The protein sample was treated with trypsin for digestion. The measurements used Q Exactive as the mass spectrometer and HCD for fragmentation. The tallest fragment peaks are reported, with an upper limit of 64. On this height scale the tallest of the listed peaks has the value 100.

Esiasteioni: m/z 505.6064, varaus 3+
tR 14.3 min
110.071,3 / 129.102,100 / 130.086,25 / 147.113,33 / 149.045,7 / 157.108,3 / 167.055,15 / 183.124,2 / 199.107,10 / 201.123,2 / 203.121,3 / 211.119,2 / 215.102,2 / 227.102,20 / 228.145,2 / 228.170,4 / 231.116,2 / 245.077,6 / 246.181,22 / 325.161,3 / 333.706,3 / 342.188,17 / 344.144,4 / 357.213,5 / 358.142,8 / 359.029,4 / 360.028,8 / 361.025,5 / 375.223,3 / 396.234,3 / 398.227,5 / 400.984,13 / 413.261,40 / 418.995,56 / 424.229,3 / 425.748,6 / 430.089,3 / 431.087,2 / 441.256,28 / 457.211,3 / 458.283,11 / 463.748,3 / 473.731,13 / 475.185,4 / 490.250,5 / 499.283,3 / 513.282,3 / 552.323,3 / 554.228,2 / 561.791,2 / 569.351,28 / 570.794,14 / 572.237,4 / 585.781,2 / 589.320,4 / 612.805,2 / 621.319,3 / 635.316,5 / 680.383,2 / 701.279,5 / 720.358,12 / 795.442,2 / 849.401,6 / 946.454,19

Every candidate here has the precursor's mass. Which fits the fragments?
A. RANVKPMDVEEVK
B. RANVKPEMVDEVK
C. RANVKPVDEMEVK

The peptide is RANVKPEMVDEVK (B). b and y ions matched in the spectrum: 13 for A, 20 for B and 13 for C.

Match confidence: confident, 99%
Peaks accounted for: y1-H2O (129.102) | y1-NH3 (130.086) | y1 (147.113) | internal PE-CO (199.107) | internal MV-CO (203.121) | b2-NH3 (211.119) | internal VD (215.102) | internal PE (227.102) | b2 (228.145) | y2-H2O (228.170) | internal MV (231.116) | internal DE (245.077) | y2 (246.181) | b3-NH3 (325.161) | b6++ (333.706) | b3 (342.188) | internal VDE (344.144) | y3-H2O (357.213) | internal PEM (358.142) | y3 (375.223) | b7++ (398.227) | a4 (413.261) | b4-NH3 (424.229) | b4 (441.256) | internal PEMV (457.211) | b8++ (463.748) | y8++ (473.731) | internal EMVD (475.185) | y4 (490.250) | b9++ (513.282) | b5-NH3 (552.323) | b10-H2O++ (561.791) | b5 (569.351) | b10++ (570.794) | internal PEMVD (572.237) | y5 (589.320) | b11++ (635.316) | internal PEMVDE (701.279) | y6 (720.358) | b7 (795.442) | y7 (849.401) | y8 (946.454)